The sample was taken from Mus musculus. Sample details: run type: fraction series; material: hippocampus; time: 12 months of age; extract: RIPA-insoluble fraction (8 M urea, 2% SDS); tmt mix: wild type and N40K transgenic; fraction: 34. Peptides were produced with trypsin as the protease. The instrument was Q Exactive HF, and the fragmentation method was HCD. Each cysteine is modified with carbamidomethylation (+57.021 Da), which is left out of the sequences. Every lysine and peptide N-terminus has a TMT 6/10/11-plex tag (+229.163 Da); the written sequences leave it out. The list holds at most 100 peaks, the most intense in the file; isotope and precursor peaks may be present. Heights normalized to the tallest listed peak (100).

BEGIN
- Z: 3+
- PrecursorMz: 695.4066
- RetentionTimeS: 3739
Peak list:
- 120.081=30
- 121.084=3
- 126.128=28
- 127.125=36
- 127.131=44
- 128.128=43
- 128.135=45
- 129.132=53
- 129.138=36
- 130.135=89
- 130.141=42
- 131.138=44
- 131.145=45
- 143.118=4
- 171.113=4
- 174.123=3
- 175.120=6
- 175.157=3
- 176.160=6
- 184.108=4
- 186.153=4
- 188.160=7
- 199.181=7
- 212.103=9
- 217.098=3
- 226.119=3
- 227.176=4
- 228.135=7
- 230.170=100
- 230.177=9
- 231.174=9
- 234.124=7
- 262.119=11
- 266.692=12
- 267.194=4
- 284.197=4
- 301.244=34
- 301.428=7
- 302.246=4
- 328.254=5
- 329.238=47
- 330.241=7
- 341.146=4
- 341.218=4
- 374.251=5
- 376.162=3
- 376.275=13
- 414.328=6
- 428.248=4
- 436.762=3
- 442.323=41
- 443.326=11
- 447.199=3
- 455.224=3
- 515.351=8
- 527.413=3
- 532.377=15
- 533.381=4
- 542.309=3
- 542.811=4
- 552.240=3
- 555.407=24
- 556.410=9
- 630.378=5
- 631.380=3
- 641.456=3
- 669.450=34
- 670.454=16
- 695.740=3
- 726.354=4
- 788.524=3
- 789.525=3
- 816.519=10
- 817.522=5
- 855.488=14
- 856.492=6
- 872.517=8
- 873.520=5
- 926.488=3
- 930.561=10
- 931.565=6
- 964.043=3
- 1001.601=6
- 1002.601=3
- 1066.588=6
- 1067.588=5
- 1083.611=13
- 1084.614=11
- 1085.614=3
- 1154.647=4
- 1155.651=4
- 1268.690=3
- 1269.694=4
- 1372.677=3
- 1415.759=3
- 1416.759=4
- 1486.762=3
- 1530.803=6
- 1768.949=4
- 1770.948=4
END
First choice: VLINFNAPNPQDRK [99%]
Modifications: only the fixed ones | Molecular formula: C88[13C]8H156N24[15N]2O25 | Calculated monoisotopic mass: 2083.1944 Da | Error: +1.7 ppm | Intensity explained: 92% | From protein: IQ motif and SEC7 domain-containing protein 1 (Iqsec1, Q8R0S2) | Neutral mass: 2083.198 Da
Ion assignments: 120.08 is F immonium, 121.08 is F immonium isotope, 126.13 is reporter ion, 127.13 is reporter ion, 127.13 is reporter ion, 128.13 is reporter ion, 128.14 is reporter ion, 129.13 is reporter ion, 129.14 is reporter ion, 130.14 is reporter ion, 130.14 is reporter ion, 131.14 is reporter ion, 131.15 is reporter ion, 184.11 is internal PN-CO, 199.18 is internal LI-CO, 212.10 is internal PN, 226.12 is internal PQ, 227.18 is internal LI, 228.14 is internal IN, 230.17 is tag ion, 231.17 is tag ion isotope, 234.12 is internal NF-CO, 262.12 is internal NF, 266.69 is y2 2+, 267.19 is y2 2+ isotope, 301.24 is a1, 302.25 is a1 isotope, 329.24 is b1, 330.24 is b1 isotope, 341.15 is internal PQD, 341.22 is internal LIN, 376.16 is internal NFN, 376.28 is y1, 414.33 is a2, 428.25 is y5-NH3 2+, 436.76 is y5 2+, 442.32 is b2, 443.33 is b2 isotope, 447.20 is internal NFNA, 515.35 is y2-NH3, 527.41 is a3, 532.38 is y2, 533.38 is y2 isotope, 542.31 is y7 2+, 552.24 is internal PNPQD, 555.41 is b3, 556.41 is b3 isotope, 630.38 is y3-NH3, 631.38 is y3-NH3 isotope, 641.46 is a4, 669.45 is b4, 670.45 is b4 isotope, 788.52 is a5, 789.53 is a5 isotope, 816.52 is b5, 817.52 is b5 isotope, 855.49 is y5-NH3, 856.49 is y5-NH3 isotope, 872.52 is y5, 873.52 is y5 isotope, 930.56 is b6, 931.57 is b6 isotope, 1001.60 is b7, 1002.60 is b7 isotope, 1066.59 is y7-NH3, 1067.59 is y7-NH3 isotope, 1083.61 is y7, 1084.61 is y7 isotope, 1085.61 is y7 2nd isotope, 1154.65 is y8, 1155.65 is y8 isotope, 1268.69 is y9, 1269.69 is y9 isotope, 1415.76 is y10, 1416.76 is y10 isotope